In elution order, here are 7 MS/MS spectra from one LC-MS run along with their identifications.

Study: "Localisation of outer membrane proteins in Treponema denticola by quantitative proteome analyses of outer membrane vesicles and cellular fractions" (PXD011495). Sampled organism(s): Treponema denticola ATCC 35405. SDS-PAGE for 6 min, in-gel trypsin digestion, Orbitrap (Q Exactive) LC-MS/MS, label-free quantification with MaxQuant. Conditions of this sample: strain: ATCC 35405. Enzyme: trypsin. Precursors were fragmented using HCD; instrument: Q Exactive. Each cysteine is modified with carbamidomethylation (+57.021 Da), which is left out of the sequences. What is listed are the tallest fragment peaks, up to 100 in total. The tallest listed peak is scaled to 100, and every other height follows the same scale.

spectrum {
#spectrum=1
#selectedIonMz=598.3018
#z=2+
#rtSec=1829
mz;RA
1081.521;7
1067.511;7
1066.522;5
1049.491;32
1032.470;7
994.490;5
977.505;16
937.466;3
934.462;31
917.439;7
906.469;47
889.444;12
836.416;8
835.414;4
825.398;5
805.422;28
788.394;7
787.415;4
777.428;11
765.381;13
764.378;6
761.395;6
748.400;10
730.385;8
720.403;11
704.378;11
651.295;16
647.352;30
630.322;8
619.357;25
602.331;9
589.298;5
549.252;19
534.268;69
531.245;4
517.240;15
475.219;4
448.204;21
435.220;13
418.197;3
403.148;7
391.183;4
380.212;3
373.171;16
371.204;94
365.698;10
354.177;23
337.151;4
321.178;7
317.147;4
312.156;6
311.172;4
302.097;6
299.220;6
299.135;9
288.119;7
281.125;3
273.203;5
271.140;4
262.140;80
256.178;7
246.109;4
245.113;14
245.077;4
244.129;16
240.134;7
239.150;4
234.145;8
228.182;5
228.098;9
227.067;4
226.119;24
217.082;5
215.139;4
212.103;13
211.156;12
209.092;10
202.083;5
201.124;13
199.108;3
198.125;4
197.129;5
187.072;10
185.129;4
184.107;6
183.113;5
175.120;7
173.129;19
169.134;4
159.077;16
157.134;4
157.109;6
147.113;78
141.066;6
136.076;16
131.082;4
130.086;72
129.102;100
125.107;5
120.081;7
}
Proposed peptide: RVDYITGEDK (high)
Precursor mass error: +0.8 ppm | Organism: Treponema denticola
Labelled peaks: 129.102 is y(1)-H2O+ | 371.204 is b(3)+ | 262.140 is y(2)+ | 147.113 is y(1)+ | 130.086 is y(1)-NH3+ | 534.268 is b(4)+ | 906.469 is a(8)+ | 1049.491 is b(9)+ | 934.462 is b(8)+ | 647.352 is b(5)+ | 805.422 is b(7)+ | 619.357 is a(5)+ | 354.177 is b(3)-NH3+ | 448.204 is y(4)+ | 549.252 is y(5)+ | 244.129 is y(2)-H2O+ | 373.171 is y(3)-H2O+ | 159.077 is TG internal | 136.076 is Imm-Y | 517.240 is b(4)-NH3+ | 245.113 is y(2)-NH3+ | 720.403 is a(6)+ | 777.428 is a(7)+ | 748.400 is b(6)+ | 187.072 is GE internal | 365.698 is b(6)-H2O++ | 730.385 is b(6)-H2O+ | 630.322 is b(5)-NH3+ | 403.148 is TGED internal | 788.394 is b(7)-NH3+ | 917.439 is b(8)-NH3+ | 256.178 is b(2)+ | 1032.470 is b(9)-NH3+ | 288.119 is TGE internal | 302.097 is GED internal | 141.066 is TG-H2O internal | 589.298 is p-H2O++ | 228.182 is a(2)+ | 197.129 is IT-H2O internal | 825.398 is y(7)+ | 217.082 is ED-CO internal | 245.077 is ED internal | 215.139 is IT internal | 391.183 is y(3)+ | 227.067 is ED-H2O internal | 239.150 is b(2)-NH3+ | 787.415 is b(7)-H2O+ | 531.245 is y(5)-H2O+ | 131.082 is TG-CO internal
Probably co-isolated: LSGTALTDNSSK/2 at m/z 597.30, with 201.124 is b(2)+ | 234.145 is y(2)+ | 321.178 is y(3)+ | 435.220 is y(4)+ | 651.295 is y(6)+ | 764.378 is y(7)+ | 835.414 is y(8)+

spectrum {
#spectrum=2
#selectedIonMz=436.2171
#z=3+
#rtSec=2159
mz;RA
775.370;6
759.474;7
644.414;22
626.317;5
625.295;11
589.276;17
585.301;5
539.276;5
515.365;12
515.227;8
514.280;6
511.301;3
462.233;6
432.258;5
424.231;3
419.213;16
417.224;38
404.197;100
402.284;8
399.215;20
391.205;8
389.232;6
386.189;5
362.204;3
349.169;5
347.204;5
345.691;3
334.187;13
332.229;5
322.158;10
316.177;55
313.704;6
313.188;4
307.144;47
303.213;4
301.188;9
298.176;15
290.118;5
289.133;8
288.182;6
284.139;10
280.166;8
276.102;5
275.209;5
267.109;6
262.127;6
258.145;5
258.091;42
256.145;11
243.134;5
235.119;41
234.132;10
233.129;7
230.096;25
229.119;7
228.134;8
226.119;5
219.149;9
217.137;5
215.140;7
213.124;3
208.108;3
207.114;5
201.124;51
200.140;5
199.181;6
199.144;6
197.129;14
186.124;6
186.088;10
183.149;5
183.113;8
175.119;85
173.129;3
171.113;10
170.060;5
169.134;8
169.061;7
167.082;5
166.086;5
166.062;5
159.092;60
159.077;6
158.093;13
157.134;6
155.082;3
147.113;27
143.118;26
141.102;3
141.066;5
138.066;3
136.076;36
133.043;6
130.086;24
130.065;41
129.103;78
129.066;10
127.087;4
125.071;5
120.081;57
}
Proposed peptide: HPVTPWGQPCK (high)
Precursor mass error: +0.5 ppm | Organism: Treponema denticola
Labelled peaks: 404.197 is y(3)+ | 129.103 is y(1)-H2O+ | 159.092 is Imm-W | 316.177 is b(3)-H2O+ | 307.144 is y(2)+ | 235.119 is b(2)+ | 417.224 is b(4)-H2O+ | 147.113 is y(1)+ | 130.086 is y(1)-NH3+ | 589.276 is y(5)+ | 298.176 is PVT internal | 334.187 is b(3)+ | 515.227 is y(4)-NH3+ | 280.166 is PVT-H2O internal | 289.133 is y(2)-H2O+ | 133.043 is Imm-C(cam) | 514.280 is b(5)-H2O+ | 290.118 is y(2)-NH3+ | 386.189 is y(3)-H2O+

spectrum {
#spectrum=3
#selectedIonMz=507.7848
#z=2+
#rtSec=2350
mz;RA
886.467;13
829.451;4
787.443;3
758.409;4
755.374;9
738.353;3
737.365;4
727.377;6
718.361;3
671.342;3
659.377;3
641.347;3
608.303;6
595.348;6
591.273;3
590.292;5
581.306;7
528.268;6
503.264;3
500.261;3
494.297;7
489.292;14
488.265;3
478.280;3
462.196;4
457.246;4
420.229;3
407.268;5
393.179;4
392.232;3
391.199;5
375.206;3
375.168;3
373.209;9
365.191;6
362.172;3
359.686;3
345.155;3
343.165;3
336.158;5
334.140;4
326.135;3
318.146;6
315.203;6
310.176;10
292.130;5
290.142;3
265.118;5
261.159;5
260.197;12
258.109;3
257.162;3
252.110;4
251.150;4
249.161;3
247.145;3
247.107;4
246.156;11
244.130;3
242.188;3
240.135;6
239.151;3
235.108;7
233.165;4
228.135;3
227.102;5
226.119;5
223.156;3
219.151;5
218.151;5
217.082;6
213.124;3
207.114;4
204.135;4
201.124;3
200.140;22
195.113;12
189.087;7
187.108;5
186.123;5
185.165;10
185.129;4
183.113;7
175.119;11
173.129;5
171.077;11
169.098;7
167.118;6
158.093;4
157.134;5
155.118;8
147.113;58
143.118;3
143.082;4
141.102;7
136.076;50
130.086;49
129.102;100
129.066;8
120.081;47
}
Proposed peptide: KGAYTSFIK (high)
Precursor mass error: +0.5 ppm | Organism: Treponema denticola
Labelled peaks: 129.102 is y(1)-H2O+ | 147.113 is y(1)+ | 136.076 is Imm-Y | 130.086 is y(1)-NH3+ | 120.081 is Imm-F | 886.467 is y(8)+ | 260.197 is y(2)+ | 755.374 is b(7)+ | 169.098 is b(2)-NH3+ | 494.297 is y(4)+ | 240.135 is b(3)-NH3+ | 318.146 is AYT-H2O internal | 608.303 is b(6)+ | 595.348 is y(5)+ | 727.377 is a(7)+ | 407.268 is y(3)+ | 590.292 is b(6)-H2O+ | 186.123 is b(2)+ | 292.130 is GAY internal | 336.158 is AYT internal | 737.365 is b(7)-H2O+ | 393.179 is GAYT internal | 758.409 is y(6)+ | 829.451 is y(7)+ | 738.353 is b(7)-NH3+ | 591.273 is b(6)-NH3+ | 420.229 is b(4)+ | 392.232 is a(4)+ | 257.162 is b(3)+ | 239.151 is b(3)-H2O+ | 503.264 is b(5)-H2O+ | 242.188 is y(2)-H2O+

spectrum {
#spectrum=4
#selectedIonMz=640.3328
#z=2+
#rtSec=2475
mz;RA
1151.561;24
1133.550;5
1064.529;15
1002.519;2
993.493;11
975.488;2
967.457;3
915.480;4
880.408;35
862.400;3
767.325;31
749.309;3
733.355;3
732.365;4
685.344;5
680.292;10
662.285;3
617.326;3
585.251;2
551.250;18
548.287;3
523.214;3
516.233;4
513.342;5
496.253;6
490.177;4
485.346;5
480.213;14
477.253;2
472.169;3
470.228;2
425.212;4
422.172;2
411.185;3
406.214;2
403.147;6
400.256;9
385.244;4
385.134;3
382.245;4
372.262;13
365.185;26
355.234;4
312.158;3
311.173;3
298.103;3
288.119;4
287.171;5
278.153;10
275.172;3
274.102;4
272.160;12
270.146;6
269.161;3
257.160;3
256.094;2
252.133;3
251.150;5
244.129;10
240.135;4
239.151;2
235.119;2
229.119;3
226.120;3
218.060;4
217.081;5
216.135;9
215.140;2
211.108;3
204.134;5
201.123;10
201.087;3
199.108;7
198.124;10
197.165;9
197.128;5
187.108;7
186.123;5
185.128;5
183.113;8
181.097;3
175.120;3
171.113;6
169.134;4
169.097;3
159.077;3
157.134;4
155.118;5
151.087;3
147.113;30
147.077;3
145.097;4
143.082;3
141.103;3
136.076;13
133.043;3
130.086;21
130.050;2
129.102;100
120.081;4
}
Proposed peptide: KSAILSEADSMK (high)
Precursor mass error: +1.6 ppm | Organism: Treponema denticola
Labelled peaks: 129.102 is y(1)-H2O+ | 880.408 is y(8)+ | 767.325 is y(7)+ | 147.113 is y(1)+ | 365.185 is y(3)+ | 1151.561 is y(11)+ | 130.086 is y(1)-NH3+ | 551.250 is y(5)+ | 1064.529 is y(10)+ | 480.213 is y(4)+ | 372.262 is a(4)+ | 272.160 is SAI internal | 993.493 is y(9)+ | 198.124 is b(2)-H2O+ | 201.123 is LS internal | 680.292 is y(6)+ | 278.153 is y(2)+ | 400.256 is b(4)+ | 216.135 is b(2)+ | 183.113 is LS-H2O internal | 199.108 is b(2)-NH3+ | 403.147 is SEAD internal | 270.146 is b(3)-NH3+ | 485.346 is a(5)+ | 287.171 is b(3)+ | 185.128 is AI internal | 217.081 is SE internal | 1133.550 is b(11)+ | 513.342 is b(5)+ | 288.119 is SEA internal | 915.480 is b(9)+ | 157.134 is AI-CO internal | 274.102 is ADS internal | 382.245 is b(4)-H2O+ | 385.244 is SAIL internal | 862.400 is y(8)-H2O+ | 749.309 is y(7)-H2O+ | 269.161 is b(3)-H2O+ | 159.077 is SA internal | 662.285 is y(6)-H2O+ | 201.087 is EA internal | 1002.519 is b(10)+ | 256.094 is ADS-H2O internal | 975.488 is y(9)-H2O+

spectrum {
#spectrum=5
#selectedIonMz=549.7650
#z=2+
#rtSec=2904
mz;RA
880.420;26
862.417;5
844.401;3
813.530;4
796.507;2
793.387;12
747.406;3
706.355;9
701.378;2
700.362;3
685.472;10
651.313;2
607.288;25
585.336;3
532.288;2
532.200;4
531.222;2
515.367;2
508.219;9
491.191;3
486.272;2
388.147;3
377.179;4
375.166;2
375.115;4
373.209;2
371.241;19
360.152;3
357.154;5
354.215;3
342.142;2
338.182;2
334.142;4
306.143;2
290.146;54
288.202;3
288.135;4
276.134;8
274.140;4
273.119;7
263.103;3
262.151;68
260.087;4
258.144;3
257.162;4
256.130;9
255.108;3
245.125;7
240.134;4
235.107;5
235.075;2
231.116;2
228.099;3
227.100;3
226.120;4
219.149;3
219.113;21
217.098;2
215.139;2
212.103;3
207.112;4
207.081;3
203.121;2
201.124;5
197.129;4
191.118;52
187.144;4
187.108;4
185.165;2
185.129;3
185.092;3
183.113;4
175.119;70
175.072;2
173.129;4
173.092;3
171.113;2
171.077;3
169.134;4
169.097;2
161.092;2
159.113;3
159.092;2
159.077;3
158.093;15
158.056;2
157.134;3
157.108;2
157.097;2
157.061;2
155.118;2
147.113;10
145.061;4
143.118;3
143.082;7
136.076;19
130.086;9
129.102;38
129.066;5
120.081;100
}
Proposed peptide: AFSSVVMDSR (high)
Precursor mass error: -1.9 ppm | Organism: Treponema denticola
Labelled peaks: 120.081 is Imm-F | 175.119 is y(1)+ | 262.151 is y(2)+ | 191.118 is a(2)+ | 880.420 is y(8)+ | 607.288 is y(5)+ | 219.113 is b(2)+ | 158.093 is y(1)-NH3+ | 793.387 is y(7)+ | 256.130 is SSV-H2O internal | 508.219 is y(4)+ | 706.355 is y(6)+ | 245.125 is y(2)-NH3+ | 235.107 is FS internal | 862.417 is y(8)-H2O+ | 274.140 is SSV internal | 377.179 is y(3)+ | 288.135 is b(3)-H2O+ | 187.108 is SV internal | 207.112 is FS-CO internal | 360.152 is y(3)-NH3+ | 491.191 is y(4)-NH3+ | 159.113 is SV-CO internal | 306.143 is b(3)+ | 157.108 is y(1)-H2O+ | 373.209 is SSVV internal | 217.098 is FS-H2O internal | 203.121 is VM-CO internal | 231.116 is VM internal | 375.166 is b(4)-H2O+ | 157.061 is SS-H2O internal | 169.097 is SV-H2O internal | 175.072 is SS internal

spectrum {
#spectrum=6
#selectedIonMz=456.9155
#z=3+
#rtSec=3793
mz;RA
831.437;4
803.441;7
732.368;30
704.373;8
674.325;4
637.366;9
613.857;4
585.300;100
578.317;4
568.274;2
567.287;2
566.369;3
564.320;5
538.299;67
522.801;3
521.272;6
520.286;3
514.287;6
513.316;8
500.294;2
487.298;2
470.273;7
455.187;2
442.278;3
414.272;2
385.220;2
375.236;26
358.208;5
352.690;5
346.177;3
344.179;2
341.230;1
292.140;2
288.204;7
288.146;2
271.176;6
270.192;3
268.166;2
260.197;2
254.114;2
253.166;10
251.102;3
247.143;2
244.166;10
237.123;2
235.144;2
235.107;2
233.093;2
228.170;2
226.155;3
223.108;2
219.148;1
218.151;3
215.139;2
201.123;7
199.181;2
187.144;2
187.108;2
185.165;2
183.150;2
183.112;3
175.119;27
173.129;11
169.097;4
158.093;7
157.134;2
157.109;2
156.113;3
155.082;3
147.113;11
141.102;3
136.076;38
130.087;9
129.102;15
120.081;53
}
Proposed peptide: IRAEDFVYSIR (high)
Precursor mass error: +3.6 ppm | Organism: Treponema denticola
Labelled peaks: 585.300 is b(5)+ | 538.299 is y(4)+ | 120.081 is Imm-F | 136.076 is Imm-Y | 732.368 is b(6)+ | 175.119 is y(1)+ | 375.236 is y(3)+ | 173.129 is SI-CO internal | 253.166 is b(2)-NH3+ | 637.366 is y(5)+ | 704.373 is a(6)+ | 470.273 is b(4)+ | 158.093 is y(1)-NH3+ | 288.204 is y(2)+ | 201.123 is SI internal | 803.441 is a(7)+ | 271.176 is y(2)-NH3+ | 521.272 is y(4)-NH3+ | 358.208 is y(3)-NH3+ | 831.437 is b(7)+ | 520.286 is y(4)-H2O+ | 251.102 is YS internal | 270.192 is b(2)+ | 442.278 is a(4)+ | 183.112 is SI-H2O internal | 223.108 is YS-CO internal | 568.274 is b(5)-NH3+ | 567.287 is b(5)-H2O+ | 157.109 is y(1)-H2O+ | 233.093 is YS-H2O internal | 247.143 is FV internal | 219.148 is FV-CO internal | 341.230 is b(3)+

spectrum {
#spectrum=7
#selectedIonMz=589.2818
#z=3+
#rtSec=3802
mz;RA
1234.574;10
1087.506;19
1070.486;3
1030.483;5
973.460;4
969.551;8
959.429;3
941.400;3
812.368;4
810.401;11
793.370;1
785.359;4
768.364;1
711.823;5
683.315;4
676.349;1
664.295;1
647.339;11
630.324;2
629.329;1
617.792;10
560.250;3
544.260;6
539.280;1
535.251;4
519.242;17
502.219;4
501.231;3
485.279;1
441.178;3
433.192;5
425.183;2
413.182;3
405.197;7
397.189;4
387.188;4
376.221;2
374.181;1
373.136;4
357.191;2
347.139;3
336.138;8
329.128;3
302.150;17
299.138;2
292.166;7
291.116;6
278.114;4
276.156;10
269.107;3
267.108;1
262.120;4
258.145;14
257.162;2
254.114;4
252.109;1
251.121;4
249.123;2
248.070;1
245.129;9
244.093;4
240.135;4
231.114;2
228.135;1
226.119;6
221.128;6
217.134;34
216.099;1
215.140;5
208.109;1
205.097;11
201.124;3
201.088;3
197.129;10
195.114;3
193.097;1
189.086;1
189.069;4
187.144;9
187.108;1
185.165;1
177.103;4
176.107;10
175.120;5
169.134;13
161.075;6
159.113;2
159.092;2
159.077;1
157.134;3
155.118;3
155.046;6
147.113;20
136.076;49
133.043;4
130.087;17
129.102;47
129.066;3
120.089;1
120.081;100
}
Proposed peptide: VPFGMFGGYYKNEEK (high)
Precursor mass error: +3.1 ppm | Organism: Treponema denticola
Labelled peaks: 120.081 is Imm-F | 136.076 is Imm-Y | 129.102 is y(1)-H2O+ | 217.134 is PF-CO internal | 147.113 is y(1)+ | 1087.506 is y(9)+ | 302.150 is PFG internal | 130.087 is y(1)-NH3+ | 519.242 is y(4)+ | 258.145 is y(2)-H2O+ | 169.134 is a(2)+ | 647.339 is y(5)+ | 205.097 is FG internal | 810.401 is y(6)+ | 276.156 is y(2)+ | 1234.574 is y(10)+ | 617.792 is y(10)++ | 197.129 is b(2)+ | 245.129 is PF internal | 336.138 is FGM internal | 292.166 is YK internal | 405.197 is y(3)+ | 544.260 is y(9)++ | 161.075 is GM-CO internal | 1030.483 is y(8)+ | 711.823 is y(12)++ | 433.192 is PFGM internal | 387.188 is y(3)-H2O+ | 262.120 is FGG internal | 278.114 is GGY internal | 373.136 is NEE internal | 397.189 is y(6)-NH3++ | 177.103 is FG-CO internal | 251.121 is y(4)-H2O++ | 785.359 is y(13)++ | 683.315 is y(11)++ | 973.460 is y(7)+ | 244.093 is NE internal | 502.219 is y(4)-NH3+ | 535.251 is y(9)-H2O++ | 189.069 is GM internal | 501.231 is y(4)-H2O+ | 441.178 is GGYY internal | 1070.486 is y(9)-NH3+ | 425.183 is FGGY internal | 629.329 is y(5)-H2O+ | 793.370 is b(8)+ | 216.099 is NE-CO internal